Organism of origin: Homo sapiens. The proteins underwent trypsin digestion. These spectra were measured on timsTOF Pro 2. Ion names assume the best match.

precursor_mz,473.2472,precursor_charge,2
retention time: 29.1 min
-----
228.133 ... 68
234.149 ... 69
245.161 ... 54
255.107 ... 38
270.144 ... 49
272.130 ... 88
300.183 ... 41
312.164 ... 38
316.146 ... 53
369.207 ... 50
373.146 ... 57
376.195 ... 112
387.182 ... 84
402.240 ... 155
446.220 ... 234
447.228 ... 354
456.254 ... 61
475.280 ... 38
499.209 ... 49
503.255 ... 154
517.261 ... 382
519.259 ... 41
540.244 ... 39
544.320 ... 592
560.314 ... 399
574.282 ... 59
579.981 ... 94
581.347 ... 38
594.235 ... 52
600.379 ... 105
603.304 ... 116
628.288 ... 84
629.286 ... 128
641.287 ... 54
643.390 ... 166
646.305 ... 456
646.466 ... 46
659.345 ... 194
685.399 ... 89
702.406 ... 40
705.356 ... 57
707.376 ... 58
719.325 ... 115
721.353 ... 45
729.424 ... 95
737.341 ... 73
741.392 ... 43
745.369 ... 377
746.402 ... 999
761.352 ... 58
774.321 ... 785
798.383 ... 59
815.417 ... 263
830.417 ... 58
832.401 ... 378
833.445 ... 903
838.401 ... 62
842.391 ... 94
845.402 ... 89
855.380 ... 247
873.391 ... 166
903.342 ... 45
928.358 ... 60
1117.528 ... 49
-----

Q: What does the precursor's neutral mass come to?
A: 944.480 Da, which is the difference m/z − 1.00728 multiplied by 2.

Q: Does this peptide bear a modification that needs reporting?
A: Negative.

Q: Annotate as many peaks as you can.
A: 234.149 = y_2, 446.220 = y_4, 517.261 = y_5, 646.305 = y_6, 745.369 = y_7, 832.401 = y_8, 628.288 = y_6-H2O, 629.286 = y_6-NH3

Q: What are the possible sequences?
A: LSVEAPDSK
Assignment confidence: confident
Likely co-fragmented peptide: KASDAEGDVAALNR, charge 3, m/z 472.91; its peaks: 544.320 = y_5, 643.390 = y_6, 774.321 = b_8, 873.391 = b_9